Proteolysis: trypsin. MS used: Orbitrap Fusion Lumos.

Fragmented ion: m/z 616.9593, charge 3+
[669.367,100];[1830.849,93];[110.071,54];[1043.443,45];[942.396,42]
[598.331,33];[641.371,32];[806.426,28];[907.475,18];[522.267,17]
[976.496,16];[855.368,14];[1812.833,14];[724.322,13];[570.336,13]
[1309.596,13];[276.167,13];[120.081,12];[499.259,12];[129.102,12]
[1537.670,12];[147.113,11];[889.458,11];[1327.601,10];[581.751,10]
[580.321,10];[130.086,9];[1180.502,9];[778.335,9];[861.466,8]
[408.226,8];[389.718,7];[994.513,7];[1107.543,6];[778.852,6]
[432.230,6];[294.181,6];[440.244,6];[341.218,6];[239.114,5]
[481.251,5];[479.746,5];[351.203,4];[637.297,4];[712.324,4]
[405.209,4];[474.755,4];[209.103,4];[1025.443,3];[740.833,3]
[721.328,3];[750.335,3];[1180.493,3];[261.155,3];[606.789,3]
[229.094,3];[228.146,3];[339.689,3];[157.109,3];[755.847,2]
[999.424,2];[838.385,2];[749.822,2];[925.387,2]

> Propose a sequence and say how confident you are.
RAPSSVAHTSMSDNGGFK (0.99)

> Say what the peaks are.
110.07 is immonium H, 120.08 is immonium F, 129.10 is y1-H2O, 130.09 is y1-NH3, 147.11 is y1, 209.10 is AH internal, 228.15 is b2, 229.09 is NGG internal, 239.11 is HT internal, 294.18 is y2, 351.20 is y3, 408.23 is y4, 481.25 is b5-H2O, 499.26 is b5, 522.27 is y5, 570.34 is a6, 580.32 is b6-H2O, 581.75 is y11-H2O++, 598.33 is b6, 606.79 is b12++, 637.30 is y6, 641.37 is a7, 669.37 is b7, 712.32 is b14-H2O++, 721.33 is b14++, 724.32 is y7, 740.83 is b15-H2O++, 806.43 is b8, 855.37 is y8, 889.46 is b9-H2O, 907.48 is b9, 942.40 is y9, 976.50 is b10-H2O, 994.51 is b10, 1025.44 is y10-H2O, 1043.44 is y10, 1107.54 is b11-H2O, 1180.50 is y11, 1309.60 is b13-H2O, 1327.60 is b13, 1537.67 is b16-H2O

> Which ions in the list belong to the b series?
b2, b5, b6, b7, b8, b9, b10, b12, b13 and b14.

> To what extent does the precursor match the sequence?
The calculated m/z comes out at 616.9601, for an error of -1.3 ppm.